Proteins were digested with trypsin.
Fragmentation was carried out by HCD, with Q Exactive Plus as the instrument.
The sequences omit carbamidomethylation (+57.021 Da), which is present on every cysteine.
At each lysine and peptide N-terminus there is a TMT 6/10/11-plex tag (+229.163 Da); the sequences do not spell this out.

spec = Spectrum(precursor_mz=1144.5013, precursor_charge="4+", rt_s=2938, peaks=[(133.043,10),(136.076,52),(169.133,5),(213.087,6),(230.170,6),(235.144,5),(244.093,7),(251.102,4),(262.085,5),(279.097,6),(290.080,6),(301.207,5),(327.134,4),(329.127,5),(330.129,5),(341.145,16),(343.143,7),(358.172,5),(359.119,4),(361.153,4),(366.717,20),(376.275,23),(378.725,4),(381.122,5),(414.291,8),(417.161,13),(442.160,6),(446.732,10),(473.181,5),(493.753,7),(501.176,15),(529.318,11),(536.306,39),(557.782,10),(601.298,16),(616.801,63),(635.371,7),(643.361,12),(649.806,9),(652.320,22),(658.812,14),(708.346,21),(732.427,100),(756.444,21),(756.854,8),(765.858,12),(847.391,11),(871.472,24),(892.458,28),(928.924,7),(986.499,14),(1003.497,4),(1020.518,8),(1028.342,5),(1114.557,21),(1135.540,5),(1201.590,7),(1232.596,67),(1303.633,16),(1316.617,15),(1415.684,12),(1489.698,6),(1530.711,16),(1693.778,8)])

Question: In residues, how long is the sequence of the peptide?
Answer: 35 residues in total.

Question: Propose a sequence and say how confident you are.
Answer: {"ALDNLDDQSDVDYYVCSICGYTCEGEAPDQCPVCK": "99%"}

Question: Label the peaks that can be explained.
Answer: 732.427 -> y(4), 1232.596 -> y(8), 616.801 -> y(8)^2, 136.076 -> imm Y, 536.306 -> y(2), 892.458 -> y(5), 871.472 -> b(6), 376.275 -> y(1), 652.320 -> y(9)^2, 756.444 -> b(5), 1114.557 -> b(8), 366.717 -> y(4)^2, 341.145 -> int PDQ, 1303.633 -> y(9), 1530.711 -> b(12), 501.176 -> int PDQC, 1316.617 -> b(10), 986.499 -> b(7), 417.161 -> int SDVD, 643.361 -> b(4), 1415.684 -> b(11), 529.318 -> b(3), 133.043 -> imm C(cam), 446.732 -> y(5)^2, 1693.778 -> b(13), 414.291 -> b(2), 1020.518 -> y(6), 635.371 -> y(3), 343.143 -> int CSI-H2O, 244.093 -> int DQ, 1201.590 -> b(9), 290.080 -> int CE, 213.087 -> int PD, 442.160 -> int DYY, 279.097 -> int DY, 230.170 -> whole tag, 1489.698 -> y(11), 330.129 -> int DVD, 301.207 -> b(1), 381.122 -> int CGY, 262.085 -> int TC, 1135.540 -> y(7), 361.153 -> int CSI, 359.119 -> int DDQ, 251.102 -> int DY-CO, 1003.497 -> y(6)-NH3, 327.134 -> int YY

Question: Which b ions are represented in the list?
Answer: b1, b2, b3, b4, b5, b6, b7, b8, b9, b10, b11, b12 and b13.

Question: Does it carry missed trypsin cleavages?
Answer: None.

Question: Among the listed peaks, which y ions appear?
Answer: y1, y2, y3, y4, y5, y6, y7, y8, y9 and y11.

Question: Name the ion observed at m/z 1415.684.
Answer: At m/z 1415.684: b(11), corresponding to the first 11 residues (ALDNLDDQSDV), charge 1+.